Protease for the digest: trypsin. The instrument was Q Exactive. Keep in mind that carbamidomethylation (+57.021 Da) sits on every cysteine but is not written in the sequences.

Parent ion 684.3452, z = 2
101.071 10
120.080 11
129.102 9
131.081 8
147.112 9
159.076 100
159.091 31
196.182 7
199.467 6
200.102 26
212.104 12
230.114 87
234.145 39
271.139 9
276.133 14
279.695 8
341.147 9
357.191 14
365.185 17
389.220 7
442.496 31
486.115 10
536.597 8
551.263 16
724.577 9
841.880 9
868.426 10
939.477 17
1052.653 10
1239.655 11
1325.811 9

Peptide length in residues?
Residue count: 13.

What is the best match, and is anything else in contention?
TGAAQAFGLWMSK
Confidence in the match: 99%

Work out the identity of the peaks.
{"147.112": "y1", "234.145": "y2", "365.185": "y3", "551.263": "y4", "868.426": "y7", "939.477": "y8", "159.076": "b2", "230.114": "b3", "129.102": "y1-18", "212.104": "b3-18", "131.081": "a2", "200.102": "internal-AQ", "271.139": "internal-AAQ", "276.133": "internal-AFG", "357.191": "internal-GLW", "389.220": "internal-AFGL", "101.071": "immonium Q", "120.080": "immonium F", "159.091": "immonium W"}

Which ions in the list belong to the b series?
b2 and b3.